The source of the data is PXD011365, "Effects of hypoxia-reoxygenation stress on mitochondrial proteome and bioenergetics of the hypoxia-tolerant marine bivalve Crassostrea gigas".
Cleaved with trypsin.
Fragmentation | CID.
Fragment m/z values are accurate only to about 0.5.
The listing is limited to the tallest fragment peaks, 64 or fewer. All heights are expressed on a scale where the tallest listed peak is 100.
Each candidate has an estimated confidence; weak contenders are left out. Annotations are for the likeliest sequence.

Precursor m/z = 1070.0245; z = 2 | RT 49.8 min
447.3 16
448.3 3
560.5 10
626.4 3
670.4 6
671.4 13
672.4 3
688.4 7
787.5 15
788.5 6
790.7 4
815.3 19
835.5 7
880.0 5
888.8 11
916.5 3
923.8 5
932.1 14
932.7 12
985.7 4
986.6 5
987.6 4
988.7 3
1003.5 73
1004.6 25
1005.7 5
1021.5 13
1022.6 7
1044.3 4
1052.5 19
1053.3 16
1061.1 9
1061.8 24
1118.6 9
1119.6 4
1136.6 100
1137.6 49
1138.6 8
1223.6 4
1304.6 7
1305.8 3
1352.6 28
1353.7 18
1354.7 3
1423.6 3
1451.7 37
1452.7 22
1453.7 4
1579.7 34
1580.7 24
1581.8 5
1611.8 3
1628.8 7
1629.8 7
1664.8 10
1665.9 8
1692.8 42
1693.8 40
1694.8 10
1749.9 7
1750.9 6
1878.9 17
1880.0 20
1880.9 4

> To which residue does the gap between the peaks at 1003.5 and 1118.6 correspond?
The interval measures 115.1 and matches aspartate (D), residue mass 115.0.

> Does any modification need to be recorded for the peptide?
None to report.

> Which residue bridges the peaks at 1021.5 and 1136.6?
The spacing comes out at 115.1. That corresponds to aspartate (D), residue mass 115.0.

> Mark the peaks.
ion	m/z
y(4)	447.3
y(6)	688.4
y(7)	787.5
y(8)	916.5
y(9)	1003.5
y(10)	1118.6
y(12)	1304.6
y(15)	1628.8
y(15)++	815.3
y(16)++	888.8
y(17)++	932.1
b(7)	835.5
b(9)	1021.5
b(10)	1136.6
b(11)	1223.6
b(12)	1352.6
b(13)	1451.7
b(14)	1579.7
b(15)	1692.8
b(16)	1749.9
b(17)	1878.9
y(6)-H2O	670.4
y(6)-NH3	671.4
y(9)-NH3	986.6
y(15)-NH3	1611.8
a(15)	1664.8
parent-H2O++	1061.1
parent-NH3++	1061.8
y(4) M+1	448.3
y(6)-NH3 M+1	672.4
y(7) M+1	788.5
y(9)-NH3 M+1	987.6
y(9) M+1	1004.6
b(9) M+1	1022.6
b(10) M+1	1137.6
y(12) M+1	1305.8
b(12) M+1	1353.7
b(13) M+1	1452.7
b(14) M+1	1580.7
y(15) M+1	1629.8
b(15) M+1	1693.8
b(16) M+1	1750.9
b(17) M+1	1880.0

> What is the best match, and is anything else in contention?
  YLSFPARGEDSEVQIGENK [near certain]